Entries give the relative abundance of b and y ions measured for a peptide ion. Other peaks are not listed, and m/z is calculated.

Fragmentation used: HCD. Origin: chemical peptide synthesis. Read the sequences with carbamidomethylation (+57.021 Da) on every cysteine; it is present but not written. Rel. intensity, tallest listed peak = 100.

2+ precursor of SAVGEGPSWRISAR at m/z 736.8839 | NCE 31
159.076 14 b2+
175.119 28 y1+
246.156 3 y2+
258.145 9 b3+
315.166 6 b4+
333.188 8 y3+
444.209 4 b5+
446.272 10 y4+
486.772 7 y8++
515.283 100 y9++
579.804 3 y10++
608.315 7 y11++
649.828 5 b13++
657.849 10 y12++
693.368 3 y13++
1027.496 4 b10+
1029.559 5 y9+
1140.580 2 b11+
1215.623 4 y11+
1227.612 2 b12+
1298.649 13 b13+

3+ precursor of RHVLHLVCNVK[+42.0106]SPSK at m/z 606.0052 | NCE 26
147.113 5 y1+
322.193 76 b5++
331.198 25 y3+
378.735 100 b6++
418.230 22 y4+
428.269 60 b7++
506.320 12 b4+
508.285 18 b8++
565.306 7 b9++
587.318 10 y10++
588.335 20 y5+
614.840 25 b10++
643.379 39 b5+
699.893 11 b11++
743.409 19 b12++
801.446 24 y7+
855.531 6 b7+
961.477 67 y8+
1060.546 45 y9+
1173.630 9 y10+

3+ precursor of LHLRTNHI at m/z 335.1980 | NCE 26
132.102 38 y1+
251.150 65 b2+
269.161 13 y2+
320.680 18 y5++
377.222 64 y6++
436.746 14 b7++
445.751 100 y7++
640.353 25 y5+
735.426 45 b6+
753.437 12 y6+

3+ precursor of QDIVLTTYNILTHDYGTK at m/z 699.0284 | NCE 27
147.113 6 y1+
244.093 23 b2+
305.182 4 y3+
357.177 21 b3+
456.245 11 b4+
468.245 15 y4+
662.830 17 y11++
670.377 4 b6+
713.354 28 y12++
720.331 13 y6+
763.878 75 y13++
820.420 100 y14++
821.379 25 y7+
869.954 42 y15++
926.496 23 y16++
934.463 47 y8+
984.010 4 y17++
1047.547 4 y9+
1161.615 6 b10+
1324.653 4 y11+

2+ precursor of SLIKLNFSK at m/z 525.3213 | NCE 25
147.113 20 y1+
201.123 62 b2+
234.145 29 y2+
314.207 13 b3+
381.213 23 y3+
425.263 75 y7++
481.805 11 y8++
669.429 9 b6+
736.435 82 y6+
816.498 16 b7+
849.519 100 y7+
903.530 28 b8+

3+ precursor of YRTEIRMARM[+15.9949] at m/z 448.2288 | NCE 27
166.053 27 y1+
275.635 1 b4++
320.172 4 b2+
397.212 100 y6++
410.227 8 b6++
421.219 27 b3+
475.747 2 b7++
511.266 7 b8++
512.257 14 y8++
524.232 9 y4+
550.262 85 b4+
589.317 4 b9++
590.308 5 y9++

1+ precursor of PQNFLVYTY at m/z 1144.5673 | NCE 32
226.119 53 b2+
283.129 5 y2+
340.162 81 b3+
446.192 2 y3+
487.230 100 b4+
600.314 60 b5+
699.382 21 b6+
862.446 6 b7+

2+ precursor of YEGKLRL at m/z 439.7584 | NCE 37
132.102 2 y1+
288.203 15 y2+
293.113 7 b2+
293.705 5 y5++
358.227 1 y6++
401.287 23 y3+
529.382 8 y4+
586.404 100 y5+
715.446 57 y6+

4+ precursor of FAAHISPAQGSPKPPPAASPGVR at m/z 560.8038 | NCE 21
214.634 54 y4++
258.150 29 y5++
293.669 6 y6++
331.209 9 y3+
362.692 9 b7++
391.896 3 y12+++
398.211 16 b8++
426.240 3 y9++
427.209 3 b4+
428.262 100 y4+
462.240 46 b9++
463.914 36 b14+++
474.767 17 y10++
482.600 10 y15+++
490.751 23 b10++
496.265 30 b15+++
515.294 46 y5+
528.616 9 b16+++
534.267 26 b11++
538.630 4 y17+++
540.293 6 b5+
552.295 29 b17+++
567.641 1 y18+++
575.974 22 b18+++
586.331 43 y6+
587.341 45 y12++
604.985 16 b19+++
627.325 14 b6+
630.857 9 y13++
646.841 26 b13++
657.368 20 y7+
659.367 78 y14++
674.701 1 y21+++
695.367 23 b14++
723.397 20 y15++
743.894 3 b15++
754.421 13 y8+
758.915 1 y16++
795.415 23 b8+
827.939 55 b17++
863.457 43 b18++
906.973 16 b19++
923.473 6 b9+
948.526 4 y10+
980.495 3 b10+
1067.527 6 b11+

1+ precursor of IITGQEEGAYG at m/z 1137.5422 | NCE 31
227.175 100 b2+
239.103 45 y2+
328.223 52 b3+
385.245 14 b4+
496.204 18 y5+
513.303 90 b5+
642.346 99 b6+
771.388 44 b7+
828.410 53 b8+
899.447 64 b9+

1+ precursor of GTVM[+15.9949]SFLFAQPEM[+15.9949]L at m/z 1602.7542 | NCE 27
279.137 4 y2+
405.180 6 b4+
408.180 3 y3+
505.233 88 y4+
633.291 44 y5+
639.281 16 b6+
704.328 13 y6+
752.365 28 b7+
851.397 28 y7+
899.433 36 b8+
964.481 17 y8+
970.470 49 b9+
1098.529 100 b10+
1198.581 4 y10+
1324.624 4 b12+
1345.617 3 y11+
1471.660 10 b13+